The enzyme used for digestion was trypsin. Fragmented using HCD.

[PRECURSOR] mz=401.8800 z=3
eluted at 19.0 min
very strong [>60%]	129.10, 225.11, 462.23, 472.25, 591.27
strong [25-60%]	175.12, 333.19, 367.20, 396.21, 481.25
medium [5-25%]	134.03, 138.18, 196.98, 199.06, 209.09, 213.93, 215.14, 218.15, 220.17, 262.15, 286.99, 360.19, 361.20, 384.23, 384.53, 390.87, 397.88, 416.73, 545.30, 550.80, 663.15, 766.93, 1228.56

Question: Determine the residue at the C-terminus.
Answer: That is arginine (R).

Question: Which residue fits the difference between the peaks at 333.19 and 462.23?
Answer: Observed 129.04, residue mass 129.04, matched to glutamate (E).

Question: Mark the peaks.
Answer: y1 = 175.12 | y2 = 262.15 | y3 = 333.19 | y4 = 462.23 | y5 = 591.27 | y6^2+ = 360.19 | y7^2+ = 416.73 | y8^2+ = 481.25 | y9^2+ = 545.30 | y8-H2O^2+ = 472.25 | prec-NH3^3+ = 396.21

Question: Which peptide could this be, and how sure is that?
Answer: NKELKEEASR (90%)

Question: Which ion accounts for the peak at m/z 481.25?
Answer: Ion y8^2+ is the peak at m/z 481.25: the last 8 residues (ELKEEASR), charge 2+.

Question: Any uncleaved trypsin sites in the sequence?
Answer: Yes: after K2 and K5 (2 in all).

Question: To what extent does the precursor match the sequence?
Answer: theoretical_mz=401.8824; error=-6.1 ppm.